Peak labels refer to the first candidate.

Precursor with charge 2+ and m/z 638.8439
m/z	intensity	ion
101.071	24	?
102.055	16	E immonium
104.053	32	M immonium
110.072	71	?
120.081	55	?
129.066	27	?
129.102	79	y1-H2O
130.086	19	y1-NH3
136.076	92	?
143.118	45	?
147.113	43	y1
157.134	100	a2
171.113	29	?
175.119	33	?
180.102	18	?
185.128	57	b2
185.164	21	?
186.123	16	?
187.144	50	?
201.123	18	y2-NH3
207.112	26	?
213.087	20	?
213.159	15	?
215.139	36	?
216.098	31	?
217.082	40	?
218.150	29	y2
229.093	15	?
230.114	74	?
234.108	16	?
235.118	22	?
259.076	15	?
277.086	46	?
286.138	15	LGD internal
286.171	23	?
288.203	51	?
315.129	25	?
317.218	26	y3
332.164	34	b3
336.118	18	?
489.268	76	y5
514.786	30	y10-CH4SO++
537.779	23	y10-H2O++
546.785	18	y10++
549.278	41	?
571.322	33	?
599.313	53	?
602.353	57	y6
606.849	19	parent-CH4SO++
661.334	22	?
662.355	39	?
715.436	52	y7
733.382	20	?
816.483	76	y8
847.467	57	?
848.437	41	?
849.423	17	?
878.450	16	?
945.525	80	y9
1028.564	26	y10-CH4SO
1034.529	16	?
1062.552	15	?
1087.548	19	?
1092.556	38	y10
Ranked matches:
1. ALM(+15.99)ETLLGDVAK | high, 99%
Formula: C55H97N13O19S
Calculated mass: 1275.6744 Da
Precursor mass error: -0.9 ppm
Matched intensity: 42%
Bond coverage: 9 of 11
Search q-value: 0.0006
Measured neutral mass: 1275.673 Da

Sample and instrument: The sample was prepared from Methylocystis hydrogenophila. Enzyme: trypsin. Instrument for these spectra: Q Exactive.